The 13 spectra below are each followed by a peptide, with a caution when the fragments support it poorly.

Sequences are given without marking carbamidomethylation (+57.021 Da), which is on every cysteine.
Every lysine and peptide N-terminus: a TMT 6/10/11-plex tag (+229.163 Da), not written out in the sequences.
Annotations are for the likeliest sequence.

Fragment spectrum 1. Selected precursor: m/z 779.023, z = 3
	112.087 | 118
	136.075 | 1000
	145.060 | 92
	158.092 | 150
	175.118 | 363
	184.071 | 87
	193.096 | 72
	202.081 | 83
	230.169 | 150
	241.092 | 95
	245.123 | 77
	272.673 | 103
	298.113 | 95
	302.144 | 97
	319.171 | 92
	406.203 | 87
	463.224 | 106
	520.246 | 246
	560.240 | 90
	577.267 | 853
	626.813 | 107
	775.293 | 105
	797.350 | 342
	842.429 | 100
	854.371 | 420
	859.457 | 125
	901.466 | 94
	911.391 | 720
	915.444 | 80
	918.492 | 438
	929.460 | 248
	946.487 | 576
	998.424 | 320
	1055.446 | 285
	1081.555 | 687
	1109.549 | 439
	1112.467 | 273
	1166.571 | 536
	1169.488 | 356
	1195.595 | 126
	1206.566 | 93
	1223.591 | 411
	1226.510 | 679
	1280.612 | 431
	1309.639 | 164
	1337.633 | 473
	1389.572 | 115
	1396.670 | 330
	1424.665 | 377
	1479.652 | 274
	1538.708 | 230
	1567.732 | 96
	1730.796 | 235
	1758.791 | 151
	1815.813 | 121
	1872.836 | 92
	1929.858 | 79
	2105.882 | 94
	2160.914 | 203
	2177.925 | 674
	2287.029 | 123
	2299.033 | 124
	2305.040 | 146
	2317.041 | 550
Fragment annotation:
- 175.118: y(1) +R
- 319.171: y(3) +GS
- 406.203: y(4) +S
- 463.224: y(5) +G
- 520.246: y(6) +G
- 577.267: y(7) +G
- 797.350: y(9) +GY
- 854.371: y(10) +G
- 911.391: y(11) +G
- 998.424: y(12) +S
- 1055.446: y(13) +G
- 1112.467: y(14) +G
- 1169.488: y(15) +G
- 1226.510: y(16) +G
- 1389.572: y(17) +Y
- 272.673: b(3)^2+ +GSR(me)
- 859.457: b(8)
- 946.487: b(9) +S
- 1109.549: b(10) +Y
- 1166.571: b(11) +G
- 1223.591: b(12) +G
- 1280.612: b(13) +G
- 1337.633: b(14) +G
- 1424.665: b(15) +S
- 1538.708: b(17) +GG
- 1758.791: b(19) +GY
- 1815.813: b(20) +G
- 1872.836: b(21) +G
- 1929.858: b(22) +G
- 158.092: y(1)-17
- 245.123: y(2)-17
- 302.144: y(3)-17
- 560.240: y(7)-17
- 842.429: b(8)-17
- 929.460: b(9)-17
- 1206.566: b(12)-17
- 918.492: a(9)
- 1081.555: a(10)
- 1195.595: a(12)
- 1309.639: a(14)
- 1396.670: a(15)
- 1730.796: a(19)
- 145.060: internal GS
- 184.071: internal GGS-18
- 202.081: internal GGS
- 112.087: imm(R-17)
- 136.075: imm(Y)
- 230.169: cleaved tag
Assignment: GSR(me)GGSGGSYGGGGSGGGYGGGSGSR - probable, 85%

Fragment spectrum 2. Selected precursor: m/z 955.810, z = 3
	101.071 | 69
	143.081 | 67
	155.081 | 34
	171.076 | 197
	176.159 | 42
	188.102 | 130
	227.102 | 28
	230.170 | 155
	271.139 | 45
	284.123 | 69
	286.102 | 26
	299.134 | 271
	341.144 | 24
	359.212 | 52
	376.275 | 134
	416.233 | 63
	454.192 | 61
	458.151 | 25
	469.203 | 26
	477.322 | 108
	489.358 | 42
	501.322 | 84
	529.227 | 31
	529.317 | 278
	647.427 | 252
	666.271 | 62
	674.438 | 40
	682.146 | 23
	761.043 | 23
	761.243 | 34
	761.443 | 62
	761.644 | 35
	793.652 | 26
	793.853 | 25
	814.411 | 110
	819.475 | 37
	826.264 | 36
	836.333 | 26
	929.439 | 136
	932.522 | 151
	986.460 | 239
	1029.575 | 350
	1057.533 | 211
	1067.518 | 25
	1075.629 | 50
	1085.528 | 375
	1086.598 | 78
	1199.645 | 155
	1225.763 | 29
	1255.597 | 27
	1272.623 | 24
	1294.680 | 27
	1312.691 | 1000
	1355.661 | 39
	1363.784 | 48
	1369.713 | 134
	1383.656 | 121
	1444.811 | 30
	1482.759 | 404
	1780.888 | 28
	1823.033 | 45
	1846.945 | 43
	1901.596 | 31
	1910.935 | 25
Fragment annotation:
- 376.275: y(1) +K
- 477.322: y(2) +T
- 647.427: y(4) +GI
- 819.475: y(6) +GD
- 932.522: y(7) +P(ox)
- 1029.575: y(8) +P
- 1086.598: y(9) +G
- 1199.645: y(10) +P(ox)
- 1312.691: y(11) +P(ox)
- 1369.713: y(12) +G
- 1482.759: y(13) +P(ox)
- 1780.888: y(16) +P(ox)GQ
- 359.212: b(1) +E
- 416.233: b(2) +G
- 529.317: b(3) +L
- 814.411: b(6) +P(ox)GD
- 929.439: b(7) +D
- 986.460: b(8) +G
- 1085.528: b(9) +V
- 1255.597: b(11) +P(ox)G
- 1383.656: b(12) +Q
- 1294.680: y(11)-18
- 1067.518: b(9)-18
- 501.322: a(3)
- 1057.533: a(9)
- 1355.661: a(12)
- 143.081: internal P(ox)G-28
- 155.081: internal GP
- 171.076: internal P(ox)G
- 227.102: internal P(ox)P(ox)
- 284.123: internal P(ox)GP(ox)
- 286.102: internal P(ox)GD
- 299.134: internal P(ox)GQ
- 341.144: internal GP(ox)P(ox)G
- 454.192: internal P(ox)GP(ox)P(ox)G
- 458.151: internal P(ox)GDDG
- 469.203: internal P(ox)GQP(ox)G
- 101.071: imm(Q)
- 230.170: cleaved tag
Assignment: EGLP(ox)GDDGVP(ox)GQP(ox)GP(ox)P(ox)GPP(ox)GDGITK - likely, 70%

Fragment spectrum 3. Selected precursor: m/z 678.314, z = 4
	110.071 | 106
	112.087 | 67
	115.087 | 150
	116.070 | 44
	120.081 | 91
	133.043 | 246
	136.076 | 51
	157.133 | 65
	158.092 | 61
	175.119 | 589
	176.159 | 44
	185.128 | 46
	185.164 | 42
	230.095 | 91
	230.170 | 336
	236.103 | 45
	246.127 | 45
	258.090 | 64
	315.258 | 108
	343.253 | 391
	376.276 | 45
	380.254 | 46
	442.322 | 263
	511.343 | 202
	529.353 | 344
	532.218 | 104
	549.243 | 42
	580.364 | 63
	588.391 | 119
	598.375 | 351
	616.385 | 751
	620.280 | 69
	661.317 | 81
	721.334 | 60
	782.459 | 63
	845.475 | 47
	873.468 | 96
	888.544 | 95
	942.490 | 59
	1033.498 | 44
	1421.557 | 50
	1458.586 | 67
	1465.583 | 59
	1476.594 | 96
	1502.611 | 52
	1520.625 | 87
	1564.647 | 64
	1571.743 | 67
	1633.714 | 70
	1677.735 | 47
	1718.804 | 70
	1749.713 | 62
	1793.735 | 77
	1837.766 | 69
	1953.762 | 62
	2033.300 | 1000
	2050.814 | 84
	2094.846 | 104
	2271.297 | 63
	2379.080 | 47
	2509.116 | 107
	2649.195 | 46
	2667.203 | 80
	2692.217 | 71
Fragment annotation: nothing assigned
Assignment: no reliable match

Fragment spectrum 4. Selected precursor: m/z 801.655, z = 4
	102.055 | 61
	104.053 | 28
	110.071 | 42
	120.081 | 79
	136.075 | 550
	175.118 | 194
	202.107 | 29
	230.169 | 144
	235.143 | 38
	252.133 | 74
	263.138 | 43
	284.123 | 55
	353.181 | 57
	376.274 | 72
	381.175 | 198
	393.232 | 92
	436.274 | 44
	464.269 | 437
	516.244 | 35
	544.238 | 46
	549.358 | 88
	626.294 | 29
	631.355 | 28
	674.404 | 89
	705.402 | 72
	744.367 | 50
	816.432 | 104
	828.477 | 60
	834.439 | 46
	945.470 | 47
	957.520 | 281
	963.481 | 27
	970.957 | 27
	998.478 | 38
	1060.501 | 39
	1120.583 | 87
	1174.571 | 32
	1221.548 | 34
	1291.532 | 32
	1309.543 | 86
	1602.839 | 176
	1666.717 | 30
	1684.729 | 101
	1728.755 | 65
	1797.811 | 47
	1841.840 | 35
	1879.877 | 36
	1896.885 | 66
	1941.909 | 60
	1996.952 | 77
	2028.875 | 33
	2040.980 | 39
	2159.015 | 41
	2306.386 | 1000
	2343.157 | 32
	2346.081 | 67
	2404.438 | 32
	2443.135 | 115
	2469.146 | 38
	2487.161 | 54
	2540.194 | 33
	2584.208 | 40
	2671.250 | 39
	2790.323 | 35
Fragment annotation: nothing assigned
Assignment: no confident match

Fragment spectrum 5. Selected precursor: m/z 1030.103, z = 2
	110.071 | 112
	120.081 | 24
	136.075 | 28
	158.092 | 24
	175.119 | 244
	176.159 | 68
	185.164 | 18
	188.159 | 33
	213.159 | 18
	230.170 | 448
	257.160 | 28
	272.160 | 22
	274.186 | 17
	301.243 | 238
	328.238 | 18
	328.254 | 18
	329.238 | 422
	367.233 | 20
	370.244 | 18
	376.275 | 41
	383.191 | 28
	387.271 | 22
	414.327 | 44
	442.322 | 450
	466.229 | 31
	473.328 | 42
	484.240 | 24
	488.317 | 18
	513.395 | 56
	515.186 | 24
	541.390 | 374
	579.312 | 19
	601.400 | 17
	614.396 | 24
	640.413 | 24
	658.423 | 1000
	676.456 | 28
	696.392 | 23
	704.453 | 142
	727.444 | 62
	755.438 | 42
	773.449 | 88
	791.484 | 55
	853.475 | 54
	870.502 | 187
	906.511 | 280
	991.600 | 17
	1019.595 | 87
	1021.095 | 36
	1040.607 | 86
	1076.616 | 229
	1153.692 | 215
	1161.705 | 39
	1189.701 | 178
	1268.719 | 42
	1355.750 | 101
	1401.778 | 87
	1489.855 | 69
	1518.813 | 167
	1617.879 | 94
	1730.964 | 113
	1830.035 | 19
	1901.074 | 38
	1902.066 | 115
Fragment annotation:
- 175.119: y(1) +R
- 274.186: y(2) +V
- 387.271: y(3) +L
- 488.317: y(4) +T
- 601.400: y(5) +L
- 658.423: y(6) +G
- 773.449: y(7) +N(deam)
- 870.502: y(8) +P
- 1040.607: y(10) +GL
- 1153.692: y(11) +L
- 1268.719: y(12) +D
- 1355.750: y(13) +S
- 1518.813: y(14) +Y
- 1617.879: y(15) +V
- 1730.964: y(16) +L
- 329.238: b(1) +V
- 442.322: b(2) +L
- 541.390: b(3) +V
- 704.453: b(4) +Y
- 791.484: b(5) +S
- 906.511: b(6) +D
- 1019.595: b(7) +L
- 1076.616: b(8) +G
- 1189.701: b(9) +L
- 1401.778: b(11) +PN(deam)
- 158.092: y(1)-17
- 257.160: y(2)-17
- 370.244: y(3)-17
- 640.413: y(6)-18
- 755.438: y(7)-18
- 853.475: y(8)-17
- 301.243: a(1)
- 414.327: a(2)
- 513.395: a(3)
- 676.456: a(4)
- 991.600: a(7)
- 1161.705: a(9)
- 1021.095: p-18^2+
- 185.164: internal LV-28
- 213.159: internal LV
- 272.160: internal GLT
- 383.191: internal GLPN(deam)
- 484.240: internal PN(deam)GLT
- 136.075: imm(Y)
- 230.170: cleaved tag
Assignment: VLVYSDLGLPN(deam)GLTLVR - confident, 99%

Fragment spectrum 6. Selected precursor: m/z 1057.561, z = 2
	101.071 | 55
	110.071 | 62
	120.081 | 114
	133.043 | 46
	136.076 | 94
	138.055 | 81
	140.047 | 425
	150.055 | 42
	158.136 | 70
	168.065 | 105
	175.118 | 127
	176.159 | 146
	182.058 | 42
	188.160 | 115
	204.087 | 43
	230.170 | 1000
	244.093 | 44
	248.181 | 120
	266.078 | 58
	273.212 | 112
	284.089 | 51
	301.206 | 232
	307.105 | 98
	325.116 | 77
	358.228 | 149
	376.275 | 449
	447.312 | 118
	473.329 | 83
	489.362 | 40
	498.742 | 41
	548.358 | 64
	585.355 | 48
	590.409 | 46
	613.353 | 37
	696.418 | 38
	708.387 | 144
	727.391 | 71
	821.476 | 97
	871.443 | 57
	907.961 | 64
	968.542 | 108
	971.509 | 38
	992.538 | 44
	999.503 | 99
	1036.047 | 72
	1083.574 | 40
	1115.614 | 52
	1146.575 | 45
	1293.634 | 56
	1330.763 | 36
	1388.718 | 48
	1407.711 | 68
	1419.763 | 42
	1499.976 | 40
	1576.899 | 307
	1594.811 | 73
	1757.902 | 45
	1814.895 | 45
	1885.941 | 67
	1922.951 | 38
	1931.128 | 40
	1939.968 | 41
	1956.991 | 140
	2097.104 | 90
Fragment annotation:
- 376.275: y(1) +K
- 447.312: y(2) +A
- 548.358: y(3) +T
- 708.387: y(4) +C
- 821.476: y(5) +L
- 968.542: y(6) +F
- 1115.614: y(7) +F
- 301.206: b(1) +A
- 358.228: b(2) +G
- 613.353: b(5) +PGT
- 727.391: b(6) +N
- 871.443: b(8) +GS
- 999.503: b(9) +Q
- 1146.575: b(10) +F
- 1293.634: b(11) +F
- 1388.718: b(12)-18
- 273.212: a(1)
- 585.355: a(5)
- 971.509: a(9)
- 101.071: imm(Q)
- 120.081: imm(F)
- 133.043: imm(C(cam))
- 230.170: cleaved tag
Assignment: AGPGTNGSQFFLCTAK - confident, 99%

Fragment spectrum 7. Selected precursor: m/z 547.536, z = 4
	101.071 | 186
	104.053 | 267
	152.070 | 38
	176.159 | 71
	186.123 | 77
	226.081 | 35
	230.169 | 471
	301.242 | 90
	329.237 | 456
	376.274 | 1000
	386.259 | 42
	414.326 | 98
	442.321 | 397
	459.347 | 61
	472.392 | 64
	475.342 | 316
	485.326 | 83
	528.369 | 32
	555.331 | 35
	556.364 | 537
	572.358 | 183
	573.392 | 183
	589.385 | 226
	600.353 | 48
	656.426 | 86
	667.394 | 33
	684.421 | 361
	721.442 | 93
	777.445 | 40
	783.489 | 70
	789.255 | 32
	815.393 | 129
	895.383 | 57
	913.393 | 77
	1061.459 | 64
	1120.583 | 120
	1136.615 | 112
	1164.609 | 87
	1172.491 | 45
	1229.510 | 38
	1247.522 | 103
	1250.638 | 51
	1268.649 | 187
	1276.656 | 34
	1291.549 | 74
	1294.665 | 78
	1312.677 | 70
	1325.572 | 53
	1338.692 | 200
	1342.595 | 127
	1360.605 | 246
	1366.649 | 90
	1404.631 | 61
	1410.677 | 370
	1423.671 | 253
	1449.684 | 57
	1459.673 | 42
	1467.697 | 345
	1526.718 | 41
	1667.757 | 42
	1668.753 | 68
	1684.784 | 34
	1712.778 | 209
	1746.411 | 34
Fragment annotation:
- 376.274: y(1) +K
- 475.342: y(2) +V
- 589.385: y(3) +N
- 777.445: y(5) +GM
- 1061.459: y(7) +MD(ca)
- 1291.549: y(9) +TE
- 1404.631: y(10) +L
- 329.237: b(1) +V
- 442.321: b(2) +I
- 556.364: b(3) +N
- 684.421: b(4) +Q
- 783.489: b(5) +V
- 1410.677: b(10)
- 1467.697: b(11) +G
- 1712.778: b(13) +MN
- 572.358: y(3)-17
- 913.393: y(6)-17
- 1172.491: y(8)-18
- 667.394: b(4)-17
- 1449.684: b(11)-18
- 301.242: a(1)
- 414.326: a(2)
- 528.369: a(3)
- 656.426: a(4)
- 1684.784: a(13)
- 101.071: imm(Q)
- 104.053: imm(M)
- 230.169: cleaved tag
Assignment: VINQVLTEMDGMNVK plus a calcium ion in place of two protons (+37.947 Da), site not determined - probable, 90%

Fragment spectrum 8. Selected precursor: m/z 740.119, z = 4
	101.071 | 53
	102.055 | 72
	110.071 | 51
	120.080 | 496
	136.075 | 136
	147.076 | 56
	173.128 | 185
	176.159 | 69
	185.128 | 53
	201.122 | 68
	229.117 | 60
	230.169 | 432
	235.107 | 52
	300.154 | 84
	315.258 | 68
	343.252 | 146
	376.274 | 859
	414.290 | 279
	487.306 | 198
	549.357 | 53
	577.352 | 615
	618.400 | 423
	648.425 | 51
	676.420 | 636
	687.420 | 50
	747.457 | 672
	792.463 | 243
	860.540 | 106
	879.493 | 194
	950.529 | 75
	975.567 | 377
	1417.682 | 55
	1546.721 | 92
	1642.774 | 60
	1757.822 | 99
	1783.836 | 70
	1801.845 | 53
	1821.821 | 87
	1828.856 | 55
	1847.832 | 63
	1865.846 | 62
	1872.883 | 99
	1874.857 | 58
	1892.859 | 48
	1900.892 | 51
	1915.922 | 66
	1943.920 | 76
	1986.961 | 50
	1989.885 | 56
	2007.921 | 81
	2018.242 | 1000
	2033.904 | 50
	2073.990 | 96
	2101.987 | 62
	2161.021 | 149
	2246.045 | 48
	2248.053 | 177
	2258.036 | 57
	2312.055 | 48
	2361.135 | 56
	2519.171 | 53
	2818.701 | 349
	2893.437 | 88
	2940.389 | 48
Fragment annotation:
- 376.274: y(1) +K
- 618.400: y(3) +LE
- 792.463: y(5) +SS
- 879.493: y(6) +S
- 950.529: y(7) +A
- 343.252: b(1) +L
- 414.290: b(2) +A
- 577.352: b(3) +Y
- 676.420: b(4) +V
- 747.457: b(5) +A
- 860.540: b(6) +L
- 975.567: b(7) +D
- 1417.682: b(10) +FE(ca)Q
- 1546.721: b(11) +E
- 1865.846: b(14) +M(ox)AT
- 2007.921: b(16) +AA
- 487.306: y(2)-18
- 687.420: y(4)-18
- 2033.904: y(17)-64
- 1801.845: b(14)-64
- 1847.832: b(14)-18
- 1872.883: b(15)-64
- 1943.920: b(16)-64
- 2101.987: b(18)-64
- 315.258: a(1)
- 549.357: a(3)
- 648.425: a(4)
- 173.128: internal SL-28
- 185.128: internal AL
- 201.122: internal SL
- 229.117: internal LD
- 235.107: internal AY
- 300.154: internal ALD
- 101.071: imm(Q)
- 102.055: imm(E)
- 120.080: imm(F)
- 136.075: imm(Y)
- 230.169: cleaved tag
Assignment: LAYVALDFEQEM(ox)ATAAASSSLEK, carrying a calcium ion in place of two protons (+37.947 Da) at an undetermined site - probable, 90%

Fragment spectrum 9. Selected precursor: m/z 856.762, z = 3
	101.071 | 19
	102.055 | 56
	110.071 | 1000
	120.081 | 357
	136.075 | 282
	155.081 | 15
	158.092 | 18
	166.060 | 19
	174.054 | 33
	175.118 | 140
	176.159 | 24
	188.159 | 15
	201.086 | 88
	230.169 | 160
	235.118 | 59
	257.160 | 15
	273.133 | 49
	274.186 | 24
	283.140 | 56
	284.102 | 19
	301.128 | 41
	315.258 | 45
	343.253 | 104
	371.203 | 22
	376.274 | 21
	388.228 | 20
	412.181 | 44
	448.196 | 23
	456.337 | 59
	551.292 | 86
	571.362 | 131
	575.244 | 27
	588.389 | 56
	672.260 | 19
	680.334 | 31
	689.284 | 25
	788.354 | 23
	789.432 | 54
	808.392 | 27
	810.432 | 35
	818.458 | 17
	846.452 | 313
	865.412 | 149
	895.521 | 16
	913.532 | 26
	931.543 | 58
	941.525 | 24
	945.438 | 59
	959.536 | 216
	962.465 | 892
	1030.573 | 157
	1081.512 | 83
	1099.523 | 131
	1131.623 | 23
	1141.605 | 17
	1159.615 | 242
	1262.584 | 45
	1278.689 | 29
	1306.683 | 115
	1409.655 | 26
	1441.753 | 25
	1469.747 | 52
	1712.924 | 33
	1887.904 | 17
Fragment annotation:
- 175.118: y(1) +R
- 274.186: y(2) +V
- 388.228: y(3) +N
- 551.292: y(4) +Y
- 680.334: y(5) +E
- 808.392: y(6) +Q
- 865.412: y(7) +G
- 962.465: y(8) +P
- 1099.523: y(9) +H
- 1262.584: y(10) +Y
- 1409.655: y(11) +F
- 343.253: b(1) +L
- 456.337: b(2) +I
- 571.362: b(3) +D
- 789.432: b(4) +W(diox)
- 846.452: b(5) +G
- 959.536: b(6) +L
- 1030.573: b(7) +A
- 1159.615: b(8) +E
- 1306.683: b(9) +F
- 1469.747: b(10) +Y
- 158.092: y(1)-17
- 257.160: y(2)-17
- 371.203: y(3)-17
- 945.438: y(8)-17
- 1081.512: y(9)-18
- 941.525: b(6)-18
- 1141.605: b(8)-18
- 315.258: a(1)
- 818.458: a(5)
- 931.543: a(6)
- 1131.623: a(8)
- 1278.689: a(9)
- 1441.753: a(10)
- 155.081: internal PG
- 201.086: internal AE
- 235.118: internal HP
- 273.133: internal YH-28
- 283.140: internal PGQ
- 301.128: internal YH
- 412.181: internal PGQE
- 448.196: internal FYH
- 575.244: internal PGQEY
- 689.284: internal PGQEYN
- 101.071: imm(Q)
- 102.055: imm(E)
- 110.071: imm(H)
- 120.081: imm(F)
- 136.075: imm(Y)
- 230.169: cleaved tag
Assignment: LIDW(diox)GLAEFYHPGQEYNVR - probable, 90%

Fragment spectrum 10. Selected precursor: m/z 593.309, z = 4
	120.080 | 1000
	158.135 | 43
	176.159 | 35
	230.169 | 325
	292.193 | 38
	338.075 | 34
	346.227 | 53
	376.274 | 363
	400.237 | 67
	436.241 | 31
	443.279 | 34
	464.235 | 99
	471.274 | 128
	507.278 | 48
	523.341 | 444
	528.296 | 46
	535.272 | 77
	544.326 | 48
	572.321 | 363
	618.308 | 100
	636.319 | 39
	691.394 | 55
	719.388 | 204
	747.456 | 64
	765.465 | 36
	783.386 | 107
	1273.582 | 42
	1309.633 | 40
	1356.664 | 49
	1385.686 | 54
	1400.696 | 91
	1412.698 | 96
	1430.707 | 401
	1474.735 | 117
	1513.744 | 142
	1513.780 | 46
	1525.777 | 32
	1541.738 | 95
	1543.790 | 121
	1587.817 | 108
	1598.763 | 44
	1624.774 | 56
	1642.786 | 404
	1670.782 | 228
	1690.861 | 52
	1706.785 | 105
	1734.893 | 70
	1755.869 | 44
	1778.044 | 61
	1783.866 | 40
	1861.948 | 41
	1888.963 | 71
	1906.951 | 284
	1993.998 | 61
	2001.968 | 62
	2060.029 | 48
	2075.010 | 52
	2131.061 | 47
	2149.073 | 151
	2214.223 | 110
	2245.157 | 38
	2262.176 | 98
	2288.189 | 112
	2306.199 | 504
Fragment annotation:
- 376.274: y(1) +K
- 523.341: y(2) +F
- 1474.735: y(11)
- 1587.817: y(12) +I
- 1734.893: y(13) +F
- 1993.998: y(16) +SAT
- 464.235: b(2) +M(ox)S
- 535.272: b(3) +A
- 636.319: b(4) +T
- 783.386: b(5) +F
- 1400.696: y(10)-17
- 1888.963: y(15)-18
- 400.237: b(2)-64
- 471.274: b(3)-64
- 572.321: b(4)-64
- 618.308: b(4)-18
- 719.388: b(5)-64
- 1309.633: b(11)-17
- 1670.782: b(14)-64
- 1783.866: b(15)-64
- 436.241: a(2)
- 507.278: a(3)
- 120.080: imm(F)
- 230.169: cleaved tag
Assignment: M(ox)SATFIGNSTAIQELFK with a potassium ion in place of a proton (+37.956 Da); the site is not settled - probable, 90%

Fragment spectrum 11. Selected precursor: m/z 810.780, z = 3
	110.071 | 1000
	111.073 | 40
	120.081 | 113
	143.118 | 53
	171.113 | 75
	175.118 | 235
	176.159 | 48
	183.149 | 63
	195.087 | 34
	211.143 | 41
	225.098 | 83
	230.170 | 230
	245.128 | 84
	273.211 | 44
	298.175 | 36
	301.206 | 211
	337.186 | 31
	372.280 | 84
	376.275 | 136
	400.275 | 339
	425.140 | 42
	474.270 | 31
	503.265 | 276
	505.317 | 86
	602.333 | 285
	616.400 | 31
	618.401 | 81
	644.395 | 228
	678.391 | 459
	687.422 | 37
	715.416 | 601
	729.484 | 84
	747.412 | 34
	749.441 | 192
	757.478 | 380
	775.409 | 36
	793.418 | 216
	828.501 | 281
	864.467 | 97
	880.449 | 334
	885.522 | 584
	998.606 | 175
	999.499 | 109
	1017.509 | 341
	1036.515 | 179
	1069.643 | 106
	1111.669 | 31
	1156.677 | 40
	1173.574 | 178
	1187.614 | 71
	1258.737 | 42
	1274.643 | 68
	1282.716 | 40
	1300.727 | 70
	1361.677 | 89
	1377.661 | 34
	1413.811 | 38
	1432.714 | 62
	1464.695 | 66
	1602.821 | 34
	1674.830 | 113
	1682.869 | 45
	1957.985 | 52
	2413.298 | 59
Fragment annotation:
- 175.118: y(1) +R
- 678.391: y(6)
- 793.418: y(7) +N(deam)
- 880.449: y(8) +S
- 1017.509: y(9) +H
- 1187.614: y(11) +GI
- 1274.643: y(12) +S
- 1361.677: y(13) +S
- 1432.714: y(14) +A
- 1602.821: y(16) +GL
- 503.265: b(3) +TGD
- 602.333: b(4) +V
- 715.416: b(5) +L
- 828.501: b(6) +I
- 885.522: b(7) +G
- 998.606: b(8) +L
- 1069.643: b(9) +A
- 1156.677: b(10) +S
- 1300.727: b(12) +SG
- 1413.811: b(13) +I
- 775.409: y(7)-18
- 999.499: y(9)-18
- 1282.716: b(12)-18
- 687.422: a(5)
- 143.118: internal IG-28
- 171.113: internal IG
- 225.098: internal HS
- 110.071: imm(H)
- 120.081: imm(F)
- 230.170: cleaved tag
- 111.073: imm(H) isotope
Assignment: TGDVLIGLASSGIHSN(deam)GFSLVR - confident, 99%

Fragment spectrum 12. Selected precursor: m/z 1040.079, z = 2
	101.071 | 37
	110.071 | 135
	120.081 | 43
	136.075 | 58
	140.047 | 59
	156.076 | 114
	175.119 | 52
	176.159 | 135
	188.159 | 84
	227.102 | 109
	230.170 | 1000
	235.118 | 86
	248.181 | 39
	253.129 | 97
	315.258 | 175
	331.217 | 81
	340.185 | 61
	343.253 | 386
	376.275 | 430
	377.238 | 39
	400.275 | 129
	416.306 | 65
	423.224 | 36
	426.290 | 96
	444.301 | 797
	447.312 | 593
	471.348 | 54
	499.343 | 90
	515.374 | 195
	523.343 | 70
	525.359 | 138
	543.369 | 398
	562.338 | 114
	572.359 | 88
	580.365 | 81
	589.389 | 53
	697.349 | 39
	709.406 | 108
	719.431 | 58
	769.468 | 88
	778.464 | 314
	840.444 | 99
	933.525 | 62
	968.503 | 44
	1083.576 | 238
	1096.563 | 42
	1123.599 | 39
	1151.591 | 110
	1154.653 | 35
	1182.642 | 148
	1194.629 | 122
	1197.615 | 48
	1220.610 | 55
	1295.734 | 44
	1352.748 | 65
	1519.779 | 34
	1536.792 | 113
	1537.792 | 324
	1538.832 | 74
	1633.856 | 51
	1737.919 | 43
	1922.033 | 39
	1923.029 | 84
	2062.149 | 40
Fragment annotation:
- 376.275: y(1) +K
- 447.312: y(2) +A
- 562.338: y(3) +D
- 709.406: y(4) +F
- 840.444: y(5) +M
- 968.503: y(6) +Q
- 1096.563: y(7) +Q
- 1197.615: y(8) +T
- 1536.792: y(11) +PEL
- 343.253: b(1) +L
- 444.301: b(2) +T
- 543.369: b(3) +V
- 769.468: b(5) +PE
- 426.290: b(2)-18
- 525.359: b(3)-18
- 1352.748: b(10)-18
- 315.258: a(1)
- 416.306: a(2)
- 515.374: a(3)
- 227.102: internal PE
- 340.185: internal PEL
- 697.349: internal PELTQQ
- 101.071: imm(Q)
- 120.081: imm(F)
- 230.170: cleaved tag
Assignment: LTVPELTQQMFDAK - confident, 99%

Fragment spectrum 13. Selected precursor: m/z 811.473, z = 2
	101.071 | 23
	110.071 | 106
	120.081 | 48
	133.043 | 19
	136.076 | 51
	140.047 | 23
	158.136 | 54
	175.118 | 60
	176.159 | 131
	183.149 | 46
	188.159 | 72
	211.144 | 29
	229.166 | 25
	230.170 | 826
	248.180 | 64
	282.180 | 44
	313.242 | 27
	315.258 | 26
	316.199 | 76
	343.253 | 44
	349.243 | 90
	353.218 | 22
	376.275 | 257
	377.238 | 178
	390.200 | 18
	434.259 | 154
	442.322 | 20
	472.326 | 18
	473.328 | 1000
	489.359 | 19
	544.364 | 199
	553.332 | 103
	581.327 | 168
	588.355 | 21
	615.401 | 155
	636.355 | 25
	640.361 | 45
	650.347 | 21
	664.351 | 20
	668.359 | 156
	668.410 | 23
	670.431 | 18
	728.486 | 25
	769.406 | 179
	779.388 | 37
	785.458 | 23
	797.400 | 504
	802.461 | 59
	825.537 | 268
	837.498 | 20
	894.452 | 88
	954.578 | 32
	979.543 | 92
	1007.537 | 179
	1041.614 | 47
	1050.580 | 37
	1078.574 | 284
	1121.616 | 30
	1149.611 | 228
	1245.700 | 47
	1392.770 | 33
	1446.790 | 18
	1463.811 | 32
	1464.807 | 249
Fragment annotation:
- 376.275: y(1) +K
- 473.328: y(2) +P
- 544.364: y(3) +A
- 615.401: y(4) +A
- 728.486: y(5) +I
- 825.537: y(6) +P
- 954.578: y(7) +E
- 1041.614: y(8) +S
- 1245.700: y(10) +GF
- 377.238: b(1) +F
- 434.259: b(2) +G
- 581.327: b(3) +F
- 668.359: b(4) +S
- 797.400: b(5) +E
- 894.452: b(6) +P
- 1007.537: b(7) +I
- 1078.574: b(8) +A
- 1149.611: b(9) +A
- 650.347: b(4)-18
- 779.388: b(5)-18
- 349.243: a(1)
- 553.332: a(3)
- 640.361: a(4)
- 769.406: a(5)
- 979.543: a(7)
- 1050.580: a(8)
- 1121.616: a(9)
- 802.461: p-18^2+
- 183.149: internal PI-28
- 211.144: internal PI
- 282.180: internal PIA
- 353.218: internal PIAA
- 120.081: imm(F)
- 230.170: cleaved tag
Assignment: FGFSEPIAAPK - confident, 99%

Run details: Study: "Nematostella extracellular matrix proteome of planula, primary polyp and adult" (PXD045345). Species sampled: Nematostella vectensis. The study defines the extracellular matrix proteome (matrisome) of the sea anemone Nematostella vectensis and how it changes across life stages. Decellularized mesoglea from planula larvae (3 dpf), primary polyps (10 dpf) and adults was analysed in biological triplicates by TMT9plex quantitative proteomics with high pH fractionation. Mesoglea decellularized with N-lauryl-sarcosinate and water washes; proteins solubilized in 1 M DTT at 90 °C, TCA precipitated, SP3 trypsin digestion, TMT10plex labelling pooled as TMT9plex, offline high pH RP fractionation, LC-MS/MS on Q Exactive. The proteins had been digested by trypsin. Note that the instrument was Q Exactive.